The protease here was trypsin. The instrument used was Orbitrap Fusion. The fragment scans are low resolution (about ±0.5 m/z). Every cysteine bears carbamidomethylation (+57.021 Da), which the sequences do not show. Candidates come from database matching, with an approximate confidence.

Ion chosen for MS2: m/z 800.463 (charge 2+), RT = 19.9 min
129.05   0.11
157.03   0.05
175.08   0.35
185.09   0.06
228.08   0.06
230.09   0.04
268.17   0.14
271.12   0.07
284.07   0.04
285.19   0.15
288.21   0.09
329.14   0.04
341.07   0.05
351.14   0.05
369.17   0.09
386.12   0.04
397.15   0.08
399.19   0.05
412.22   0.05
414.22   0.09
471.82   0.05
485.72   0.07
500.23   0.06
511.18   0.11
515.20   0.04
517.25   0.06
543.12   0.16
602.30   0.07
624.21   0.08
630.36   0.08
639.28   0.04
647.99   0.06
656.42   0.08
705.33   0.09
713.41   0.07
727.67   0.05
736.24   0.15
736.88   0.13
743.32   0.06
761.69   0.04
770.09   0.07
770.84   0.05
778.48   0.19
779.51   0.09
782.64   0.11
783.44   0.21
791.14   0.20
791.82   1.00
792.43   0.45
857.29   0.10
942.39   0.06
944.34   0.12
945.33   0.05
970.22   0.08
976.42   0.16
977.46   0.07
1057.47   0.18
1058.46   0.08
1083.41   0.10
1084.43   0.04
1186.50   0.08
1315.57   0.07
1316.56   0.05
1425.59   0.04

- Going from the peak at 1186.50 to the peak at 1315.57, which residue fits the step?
  Gap: 129.07 | Match: glutamate (E) | Residue mass: 129.04

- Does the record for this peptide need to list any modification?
  No, there is none to report.

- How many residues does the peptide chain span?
  Peptide length = 13 residues.

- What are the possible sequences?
  KREELSNILTQLR [0.99]

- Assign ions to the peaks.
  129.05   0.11 none
157.03   0.05 y1-H2O
175.08   0.35 y1
185.09   0.06 none
228.08   0.06 none
230.09   0.04 none
268.17   0.14 b2-NH3
271.12   0.07 y2-NH3
284.07   0.04 none
285.19   0.15 b2
288.21   0.09 y2
329.14   0.04 none
341.07   0.05 none
351.14   0.05 none
369.17   0.09 none
386.12   0.04 a3
397.15   0.08 b3-NH3
399.19   0.05 y3-NH3
412.22   0.05 none
414.22   0.09 b3
471.82   0.05 none
485.72   0.07 none
500.23   0.06 y4-NH3
511.18   0.11 none
515.20   0.04 a4
517.25   0.06 y4
543.12   0.16 b4
602.30   0.07 none
624.21   0.08 none
630.36   0.08 y5
639.28   0.04 b5-NH3
647.99   0.06 none
656.42   0.08 b5
705.33   0.09 none
713.41   0.07 none
727.67   0.05 none
736.24   0.15 y12^2+
736.88   0.13 none
743.32   0.06 none
761.69   0.04 none
770.09   0.07 none
770.84   0.05 none
778.48   0.19 none
779.51   0.09 none
782.64   0.11 none
783.44   0.21 none
791.14   0.20 precursor-H2O^2+
791.82   1.00 none
792.43   0.45 precursor-NH3^2+
857.29   0.10 y7 or b7
942.39   0.06 a8
944.34   0.12 y8
945.33   0.05 y8 isotope
970.22   0.08 b8
976.42   0.16 none
977.46   0.07 none
1057.47   0.18 y9
1058.46   0.08 y9 isotope
1083.41   0.10 b9
1084.43   0.04 b9 isotope
1186.50   0.08 y10
1315.57   0.07 y11
1316.56   0.05 y11 isotope
1425.59   0.04 b12

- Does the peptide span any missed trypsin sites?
  Missed after K1 and R2; count 2.

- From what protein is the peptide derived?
  Large ribosomal subunit protein eL36 (RpL36, P49630, Drosophila melanogaster), residues 96 to 108.